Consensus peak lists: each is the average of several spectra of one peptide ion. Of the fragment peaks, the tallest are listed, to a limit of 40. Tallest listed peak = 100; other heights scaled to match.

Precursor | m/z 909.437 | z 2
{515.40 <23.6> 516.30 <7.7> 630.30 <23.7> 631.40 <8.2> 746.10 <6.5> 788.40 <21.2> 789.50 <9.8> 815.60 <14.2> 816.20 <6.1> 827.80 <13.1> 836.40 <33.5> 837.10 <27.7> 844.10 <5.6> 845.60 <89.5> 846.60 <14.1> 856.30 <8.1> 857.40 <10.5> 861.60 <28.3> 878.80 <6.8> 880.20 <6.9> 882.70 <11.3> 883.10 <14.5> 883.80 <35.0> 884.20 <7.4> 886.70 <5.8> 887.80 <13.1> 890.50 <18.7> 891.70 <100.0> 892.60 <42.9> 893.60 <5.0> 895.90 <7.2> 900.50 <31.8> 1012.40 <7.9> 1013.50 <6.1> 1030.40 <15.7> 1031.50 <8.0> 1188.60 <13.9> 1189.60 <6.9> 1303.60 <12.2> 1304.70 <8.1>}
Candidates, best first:
* SVGRDDREDITYTYK (0.90)
Modified residues: none | Theoretical neutral mass: 1816.8592 Da | Protein match: Protein-glutamine gamma-glutamyltransferase 2 (Tgm2, Q9WVJ6) | Species: Rattus norvegicus
Peak assignments:
y6	788.40
y9 +RED	1188.60
y10 +D	1303.60
b5	515.40
b6 +D	630.30
b9 +RED	1030.40
b14^2	836.40
b9-H2O	1012.40
prec-H2O^2	900.50
b5 13C	516.30
b6 13C	631.40
y6 13C	789.50
b9 13C	1031.50
y9 13C	1189.60
y10 13C	1304.70

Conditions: The material is from Rattus norvegicus. The data were collected using CID fragmentation. Fragment masses are of low resolution, good to about 0.5 m/z.